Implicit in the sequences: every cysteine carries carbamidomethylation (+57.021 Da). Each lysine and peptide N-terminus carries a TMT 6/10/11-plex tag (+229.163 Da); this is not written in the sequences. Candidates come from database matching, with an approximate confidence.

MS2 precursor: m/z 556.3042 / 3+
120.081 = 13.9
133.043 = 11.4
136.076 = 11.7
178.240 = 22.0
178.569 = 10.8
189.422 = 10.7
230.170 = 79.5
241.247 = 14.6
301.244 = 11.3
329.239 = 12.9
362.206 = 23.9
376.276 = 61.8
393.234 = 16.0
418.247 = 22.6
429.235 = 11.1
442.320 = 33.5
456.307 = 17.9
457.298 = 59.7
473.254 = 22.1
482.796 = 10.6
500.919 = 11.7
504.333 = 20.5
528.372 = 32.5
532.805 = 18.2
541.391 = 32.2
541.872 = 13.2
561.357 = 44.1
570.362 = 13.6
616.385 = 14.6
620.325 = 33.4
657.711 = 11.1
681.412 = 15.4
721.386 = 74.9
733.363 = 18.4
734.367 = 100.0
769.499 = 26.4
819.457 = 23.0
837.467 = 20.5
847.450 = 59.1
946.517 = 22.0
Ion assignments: imm(F) = 120.081 | imm(C(cam)) = 133.043 | tag ion = 230.170 | y1 = 376.276 | b2 = 473.254 | y2 = 504.333 | y3 = 561.357 | b3 = 620.325 | y4 = 721.386 | b4 = 734.367 | a5 = 819.457 | b5 = 847.450 | b6 = 946.517
Possible sequences: {"NEFNLVCGQK": 0.99}
PTMs: only the fixed ones
Precursor mass error: -0.4 ppm
Backbone bonds with an ion: 8 of 9
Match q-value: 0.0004
Source protein: Major facilitator superfamily (MFS) profile domain-containing protein (SLC22A13, A0ABI7WP16)
Protein positions: 125-134
Protein's organism: Felis catus
Order taken from the database: N1-E2

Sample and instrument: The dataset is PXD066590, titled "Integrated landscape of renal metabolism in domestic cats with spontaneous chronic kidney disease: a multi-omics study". Source species: Felis catus. Sample details: material: kidney medulla. Digest: trypsin. Data were collected on Orbitrap Fusion Lumos.